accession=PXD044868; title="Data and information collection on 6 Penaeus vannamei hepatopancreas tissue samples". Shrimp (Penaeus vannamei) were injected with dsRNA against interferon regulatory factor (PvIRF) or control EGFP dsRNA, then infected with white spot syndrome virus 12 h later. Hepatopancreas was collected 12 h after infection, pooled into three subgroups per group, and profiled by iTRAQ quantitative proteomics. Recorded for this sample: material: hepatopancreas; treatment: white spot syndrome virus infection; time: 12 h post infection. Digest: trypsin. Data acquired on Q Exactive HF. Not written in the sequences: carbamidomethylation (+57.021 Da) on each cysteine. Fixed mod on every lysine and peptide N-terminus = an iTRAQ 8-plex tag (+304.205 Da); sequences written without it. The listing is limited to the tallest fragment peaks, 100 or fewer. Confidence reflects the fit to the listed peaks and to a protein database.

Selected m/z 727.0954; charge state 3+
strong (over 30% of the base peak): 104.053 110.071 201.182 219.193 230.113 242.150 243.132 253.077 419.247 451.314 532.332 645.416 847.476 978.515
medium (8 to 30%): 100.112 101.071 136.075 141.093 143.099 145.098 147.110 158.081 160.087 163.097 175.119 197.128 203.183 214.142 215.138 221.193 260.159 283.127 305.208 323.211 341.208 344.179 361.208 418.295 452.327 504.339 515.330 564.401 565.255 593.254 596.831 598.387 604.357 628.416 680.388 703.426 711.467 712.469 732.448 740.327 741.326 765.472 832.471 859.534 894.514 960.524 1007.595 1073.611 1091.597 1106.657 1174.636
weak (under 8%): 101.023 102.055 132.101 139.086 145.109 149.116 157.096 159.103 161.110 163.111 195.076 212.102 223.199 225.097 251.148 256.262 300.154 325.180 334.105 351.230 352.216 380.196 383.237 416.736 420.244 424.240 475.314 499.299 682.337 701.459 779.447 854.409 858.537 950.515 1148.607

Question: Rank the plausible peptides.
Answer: GLEVEQLVIEHILVQR
Confidence: secure
Runners-up: none in contention

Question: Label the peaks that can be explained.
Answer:
immonium Q	101.071
immonium E	102.055
immonium H	110.071
y1	175.119
y6 2+	383.237
b2	475.314
y4	515.330
b3	604.357
y5	628.416
b4	703.426
y6	765.472
y13-H2O 2+	779.447
b5	832.471
y7	894.514
b6	960.524
y8	1007.595
b7	1073.611
y9	1106.657

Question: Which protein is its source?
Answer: Large ribosomal subunit protein uL22 (C7M84_005505, A0A423THI6), residues 106 to 121.

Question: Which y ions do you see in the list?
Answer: y1, y4, y5, y6, y7, y8 and y9.